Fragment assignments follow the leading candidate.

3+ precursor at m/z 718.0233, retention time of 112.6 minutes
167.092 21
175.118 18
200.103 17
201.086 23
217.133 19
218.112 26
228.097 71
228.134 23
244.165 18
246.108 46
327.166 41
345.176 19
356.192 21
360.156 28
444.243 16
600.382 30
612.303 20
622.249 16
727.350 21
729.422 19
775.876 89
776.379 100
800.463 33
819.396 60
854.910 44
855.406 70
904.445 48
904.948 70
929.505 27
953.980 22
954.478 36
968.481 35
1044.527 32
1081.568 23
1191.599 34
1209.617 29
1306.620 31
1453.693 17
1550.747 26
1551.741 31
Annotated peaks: y2 +PK 244.165, y5 +SLR 600.382, y6 +E 729.422, y7 +A 800.463, y8 +E 929.505, y9 +D 1044.527, y10 +F 1191.599, y11 +D 1306.620, y12 +F 1453.693, y12^2+ 727.350, y13 +P 1550.747, y13^2+ 775.876, y14^2+ +S 819.396, y15^2+ +A 854.910, y16^2+ +V 904.445, y17^2+ +V 953.980, b2 +(+57.02)-TS 246.108, b3 +V 345.176, b4 +V 444.243, b2-H2O 228.097, b3-H2O 327.166, a2 218.112, internal-EA 201.086, internal-PFD 360.156, internal-PFDFD 622.249, y13^2+ M+1 776.379, y15^2+ M+1 855.406, y16^2+ M+1 904.948, y17^2+ M+1 954.478, y13 M+1 1551.741
Peptide call: (+57.02)-TSVVASPFDFDEAESLRPK - 70% / none of these - 30%
Precursor neutral mass: 2151.048 Da

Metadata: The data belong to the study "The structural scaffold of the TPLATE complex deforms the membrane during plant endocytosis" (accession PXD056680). The biological material was derived from Arabidopsis thaliana. Proteolysis was carried out with trypsin.